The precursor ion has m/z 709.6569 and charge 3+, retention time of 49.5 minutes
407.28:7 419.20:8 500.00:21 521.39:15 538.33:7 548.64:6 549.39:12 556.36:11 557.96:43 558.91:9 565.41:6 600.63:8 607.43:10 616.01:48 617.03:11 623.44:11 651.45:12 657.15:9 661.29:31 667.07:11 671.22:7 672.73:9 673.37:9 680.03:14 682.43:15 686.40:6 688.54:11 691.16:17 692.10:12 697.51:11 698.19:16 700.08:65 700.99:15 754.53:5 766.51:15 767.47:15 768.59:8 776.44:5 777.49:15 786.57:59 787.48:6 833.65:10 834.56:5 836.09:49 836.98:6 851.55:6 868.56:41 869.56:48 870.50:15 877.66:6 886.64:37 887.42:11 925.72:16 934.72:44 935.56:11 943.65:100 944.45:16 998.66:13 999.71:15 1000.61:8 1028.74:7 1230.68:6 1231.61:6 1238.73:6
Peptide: AGINTVEELANKSEDDM[Oxidation]M[Oxidation]K [very high, 99%]
Modified residues: oxidation on M17 and oxidation on M18
Molecular formula: C85H143N23O36S2
Calculated monoisotopic mass: 2125.9508 Da
Mass error: -0.9 ppm
Matched intensity: 35%
Backbone bonds with an ion: 8 of 18
Protein: DNA-directed RNA polymerase subunit alpha (rpoA, Q18CI5)
Protein's organism: Clostridioides difficile
Order not fixed by the main ion series: G2-I3, V6-E8, N11-E14, D15-K19
Annotated peaks: [(500.00, "b10++"), (556.36, "b6+ or y4+"), (557.96, "y14+++"), (565.41, "y9++"), (600.63, "y10++"), (657.15, "y11++"), (671.22, "y5+"), (777.49, "b15-H2O++ or y13-H2O++"), (786.57, "y13++ or b15++"), (836.09, "y14++"), (886.64, "y15++"), (943.65, "y16++"), (998.66, "b10+"), (1028.74, "y18++")]

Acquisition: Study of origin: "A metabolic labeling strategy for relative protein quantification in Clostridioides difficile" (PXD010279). The sample analysed here came from Clostridioides difficile 630. Sample conditions: strain: 630Δerm; material: cells; extract: cytosolic protein fraction; medium: brain heart infusion (BHI) complex medium; time: late exponential phase; internal standard: 15N-labelled cells grown on 15N-CDCM. Enzymatic digestion was performed using trypsin. Instrument: LTQ Orbitrap Velos; fragmentation: CID. Fragment m/z values are accurate only to about 0.5.